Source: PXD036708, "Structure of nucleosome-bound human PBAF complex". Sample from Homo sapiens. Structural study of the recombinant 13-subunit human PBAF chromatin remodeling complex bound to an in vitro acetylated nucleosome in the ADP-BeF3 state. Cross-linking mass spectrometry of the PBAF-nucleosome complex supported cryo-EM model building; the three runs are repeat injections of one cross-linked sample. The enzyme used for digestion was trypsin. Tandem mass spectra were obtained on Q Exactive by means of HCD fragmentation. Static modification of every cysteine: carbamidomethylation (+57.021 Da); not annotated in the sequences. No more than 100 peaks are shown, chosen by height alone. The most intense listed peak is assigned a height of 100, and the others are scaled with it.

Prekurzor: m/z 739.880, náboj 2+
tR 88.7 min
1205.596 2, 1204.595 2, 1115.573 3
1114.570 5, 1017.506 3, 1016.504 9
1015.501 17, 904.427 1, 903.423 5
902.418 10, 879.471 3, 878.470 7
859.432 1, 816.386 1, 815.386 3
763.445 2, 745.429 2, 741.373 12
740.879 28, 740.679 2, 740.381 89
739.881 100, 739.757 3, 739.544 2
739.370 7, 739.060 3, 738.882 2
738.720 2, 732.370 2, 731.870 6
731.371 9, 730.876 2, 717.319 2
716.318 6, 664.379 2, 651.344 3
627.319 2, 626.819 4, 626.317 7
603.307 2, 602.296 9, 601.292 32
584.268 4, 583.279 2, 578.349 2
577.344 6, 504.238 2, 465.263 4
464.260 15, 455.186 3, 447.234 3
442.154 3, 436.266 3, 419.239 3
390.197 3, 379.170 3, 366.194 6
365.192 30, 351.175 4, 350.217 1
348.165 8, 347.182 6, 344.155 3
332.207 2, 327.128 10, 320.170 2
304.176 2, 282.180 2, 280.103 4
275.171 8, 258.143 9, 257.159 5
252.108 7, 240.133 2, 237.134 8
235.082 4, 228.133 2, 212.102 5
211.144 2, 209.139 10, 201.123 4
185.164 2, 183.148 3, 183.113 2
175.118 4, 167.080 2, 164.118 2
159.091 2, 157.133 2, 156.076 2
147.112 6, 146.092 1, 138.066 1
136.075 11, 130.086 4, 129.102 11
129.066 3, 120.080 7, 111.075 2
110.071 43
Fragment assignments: 147.11: y1, 275.17: y2, 390.20: y3, 504.24: y4, 601.29: y5, 716.32: y6, 815.39: y7, 902.42: y8, 1015.50: y9, 1114.57: y10, 626.32: y11^2, 228.13: b2, 365.19: b3, 464.26: b4, 577.34: b5, 664.38: b6, 763.45: b7, 878.47: b8, 1204.60: b11, 129.10: y1-18, 130.09: y1-17, 257.16: y2-18, 258.14: y2-17, 583.28: y5-18, 584.27: y5-17, 347.18: b3-18, 348.17: b3-17, 447.23: b4-17, 745.43: b7-18, 436.27: a4, 730.88: precursor-18^2, 731.37: precursor-17^2, 739.88: precursor^2, 183.11: internal IS-18, 201.12: internal IS, 209.14: internal HV-28, 212.10: internal PN, 237.13: internal HV, 252.11: internal NH, 327.13: internal DPN, 350.22: internal HVI, 351.18: internal NHV, 442.15: internal DPND, 455.19: internal PNDQ, 110.07: imm. H, 111.08: imm. H isotope, 366.19: b3 isotope, 465.26: b4 isotope, 578.35: b5 isotope, 602.30: y5 isotope, 626.82: y11^2 isotope, 627.32: y11^2 2nd isotope, 717.32: y6 isotope, 731.87: precursor-17^2 isotope, 732.37: precursor-17^2 2nd isotope, 740.38: precursor^2 isotope, 740.88: precursor^2 2nd isotope, 816.39: y7 isotope, 879.47: b8 isotope, 903.42: y8 isotope, 904.43: y8 2nd isotope, 1016.50: y9 isotope, 1017.51: y9 2nd isotope, 1115.57: y10 isotope, 1205.60: b11 isotope
Best match: INHVISVDPNDQK
Estimated probability: 99%
Mods: none
Monoisotopic mass: 1477.7525 Da
Matched intensity: 85%
Cleavages seen: 11 of 12
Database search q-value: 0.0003
Cleavage: one end was not made by the enzyme
Stretches of unproven order: I1-N2